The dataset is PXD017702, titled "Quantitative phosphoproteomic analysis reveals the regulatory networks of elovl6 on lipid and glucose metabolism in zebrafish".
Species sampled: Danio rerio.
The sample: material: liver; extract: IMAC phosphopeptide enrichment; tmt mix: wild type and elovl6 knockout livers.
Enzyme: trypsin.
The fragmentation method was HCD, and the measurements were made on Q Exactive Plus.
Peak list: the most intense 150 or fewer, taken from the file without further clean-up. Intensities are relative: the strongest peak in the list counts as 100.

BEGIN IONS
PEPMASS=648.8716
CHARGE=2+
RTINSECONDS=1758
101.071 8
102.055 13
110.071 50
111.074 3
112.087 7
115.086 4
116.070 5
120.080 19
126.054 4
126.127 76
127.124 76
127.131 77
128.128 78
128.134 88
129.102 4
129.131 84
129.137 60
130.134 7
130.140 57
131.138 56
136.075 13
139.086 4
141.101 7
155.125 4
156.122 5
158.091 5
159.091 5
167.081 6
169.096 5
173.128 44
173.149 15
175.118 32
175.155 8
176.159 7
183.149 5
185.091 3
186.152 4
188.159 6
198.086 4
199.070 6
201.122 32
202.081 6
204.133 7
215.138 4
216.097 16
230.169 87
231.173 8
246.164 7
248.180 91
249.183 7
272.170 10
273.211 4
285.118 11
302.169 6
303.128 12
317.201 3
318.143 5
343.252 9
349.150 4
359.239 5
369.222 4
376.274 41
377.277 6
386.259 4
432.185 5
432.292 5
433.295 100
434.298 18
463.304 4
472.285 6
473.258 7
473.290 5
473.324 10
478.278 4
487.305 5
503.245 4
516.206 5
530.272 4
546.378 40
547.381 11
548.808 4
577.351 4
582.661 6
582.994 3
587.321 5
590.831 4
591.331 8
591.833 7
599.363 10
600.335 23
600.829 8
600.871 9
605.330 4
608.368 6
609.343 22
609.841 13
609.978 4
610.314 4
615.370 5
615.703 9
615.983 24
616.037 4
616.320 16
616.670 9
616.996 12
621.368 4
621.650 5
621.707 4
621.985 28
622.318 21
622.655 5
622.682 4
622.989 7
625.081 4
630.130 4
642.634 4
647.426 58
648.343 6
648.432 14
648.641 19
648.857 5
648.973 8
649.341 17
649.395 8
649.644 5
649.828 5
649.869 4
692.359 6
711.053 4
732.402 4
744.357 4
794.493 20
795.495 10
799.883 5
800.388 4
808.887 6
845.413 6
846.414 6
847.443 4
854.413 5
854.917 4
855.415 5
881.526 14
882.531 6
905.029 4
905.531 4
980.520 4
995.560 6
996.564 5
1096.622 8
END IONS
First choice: TVTNSFTIGK(tmt)
Confidence: secure, 99%
Precursor mass error: -0.1 ppm; Share of listed intensity explained: 54%; Backbone bonds with an ion: 7 of 9; Protein: Fatty acid-binding protein 10-A, liver basic (fabp10a, Q9I8L5); Position in protein: 58-67; Measured neutral mass: 1295.729 Da
Fragment annotation: imm F 120.080, reporter ion 126.127, reporter ion 127.124, reporter ion 127.131, reporter ion 128.128, reporter ion 128.134, reporter ion 129.131, reporter ion 129.137, reporter ion 130.134, reporter ion 130.140, reporter ion 131.138, a2 173.128, b2 201.122, intact tag 230.169, intact tag isotope 231.173, TNS-H2O internal 285.118, b3 302.169, TNS internal 303.128, NSF internal 349.150, y1 376.274, y1 isotope 377.277, y2 433.295, y2 isotope 434.298, b5 503.245, y3 546.378, y3 isotope 547.381, y8(2+) 548.808, y5 794.493, y5 isotope 795.495, y6 881.526, y6 isotope 882.531, y7 995.560, y7 isotope 996.564, y8 1096.622